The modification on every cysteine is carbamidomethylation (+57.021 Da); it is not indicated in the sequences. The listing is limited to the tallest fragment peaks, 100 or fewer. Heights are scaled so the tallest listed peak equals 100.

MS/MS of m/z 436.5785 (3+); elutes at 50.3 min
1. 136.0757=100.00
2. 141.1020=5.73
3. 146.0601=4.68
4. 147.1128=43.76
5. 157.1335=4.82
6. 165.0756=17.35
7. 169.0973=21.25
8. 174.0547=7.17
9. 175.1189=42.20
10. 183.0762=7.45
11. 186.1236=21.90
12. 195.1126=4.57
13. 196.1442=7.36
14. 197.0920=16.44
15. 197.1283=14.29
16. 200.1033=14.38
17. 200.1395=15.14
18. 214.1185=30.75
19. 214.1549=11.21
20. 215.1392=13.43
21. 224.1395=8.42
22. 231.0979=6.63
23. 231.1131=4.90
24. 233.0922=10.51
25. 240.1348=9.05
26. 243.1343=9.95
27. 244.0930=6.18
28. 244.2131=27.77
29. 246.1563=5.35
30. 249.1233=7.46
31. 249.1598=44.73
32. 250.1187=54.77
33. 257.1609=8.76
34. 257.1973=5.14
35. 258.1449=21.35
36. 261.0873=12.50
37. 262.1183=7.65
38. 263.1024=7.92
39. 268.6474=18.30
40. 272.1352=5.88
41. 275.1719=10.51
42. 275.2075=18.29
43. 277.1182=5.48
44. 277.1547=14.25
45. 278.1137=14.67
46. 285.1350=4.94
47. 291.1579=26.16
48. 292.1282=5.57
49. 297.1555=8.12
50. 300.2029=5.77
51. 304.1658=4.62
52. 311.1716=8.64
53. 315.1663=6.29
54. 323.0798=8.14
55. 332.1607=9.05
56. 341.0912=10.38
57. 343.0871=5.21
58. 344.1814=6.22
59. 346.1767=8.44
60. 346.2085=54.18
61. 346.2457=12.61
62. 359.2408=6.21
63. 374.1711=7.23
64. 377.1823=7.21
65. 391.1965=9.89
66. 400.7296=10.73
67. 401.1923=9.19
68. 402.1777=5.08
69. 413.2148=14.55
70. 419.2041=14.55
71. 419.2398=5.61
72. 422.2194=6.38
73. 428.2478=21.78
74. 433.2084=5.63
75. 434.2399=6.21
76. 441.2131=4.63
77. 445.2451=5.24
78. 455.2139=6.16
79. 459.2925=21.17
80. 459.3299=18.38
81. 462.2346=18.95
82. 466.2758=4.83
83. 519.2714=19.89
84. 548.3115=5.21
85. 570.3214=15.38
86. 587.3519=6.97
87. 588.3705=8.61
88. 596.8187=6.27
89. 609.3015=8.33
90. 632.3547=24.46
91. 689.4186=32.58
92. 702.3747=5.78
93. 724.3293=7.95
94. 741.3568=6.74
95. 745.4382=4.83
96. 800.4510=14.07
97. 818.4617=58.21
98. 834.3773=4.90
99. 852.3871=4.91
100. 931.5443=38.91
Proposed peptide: VNYLETELAKK
Confidence: 99%
PTMs: none
Precursor mass error: +0.3 ppm
Matched intensity: 32%
Backbone bonds with an ion: 9 of 10
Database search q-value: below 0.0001
Measured neutral mass: 1306.714 Da
Assignments:
147.1128 y1 +K
275.2075 y2 +K
346.2457 y3 +A
459.3299 y4 +L
588.3705 y5 +E
689.4186 y6 +T
818.4617 y7 +E
931.5443 y8 +L
466.2758 y8²⁺
214.1185 b2 +VN
377.1823 b3 +Y
257.1973 y2-H2O
800.4510 y7-H2O
400.7296 y7-H2O²⁺
197.0920 b2-NH3
186.1236 a2
344.1814 internal LET
391.1965 internal NYL
136.0757 imm Y
Further peaks fit a co-eluting peptide: GKEFFDQIAQK (3+, m/z 437.56): y2 275.1719, b3 315.1663, y3 346.2085, y4 459.2925, b4 462.2346, y5 587.3519, b5 609.3015, y6 702.3747, b6 724.3293, b7 852.3871

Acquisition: Taxon: Entamoeba histolytica HM-1:IMSS. Recorded for this sample: strain: HM-1:IMSS; material: trophozoites; genotype: empty vector (pEhEx-HA mock); treatment: DSP crosslinking; medium: BIS medium; extract: anti-HA co-immunoprecipitation eluate. Peptides were generated by digestion with trypsin. The data come from Orbitrap Fusion Lumos.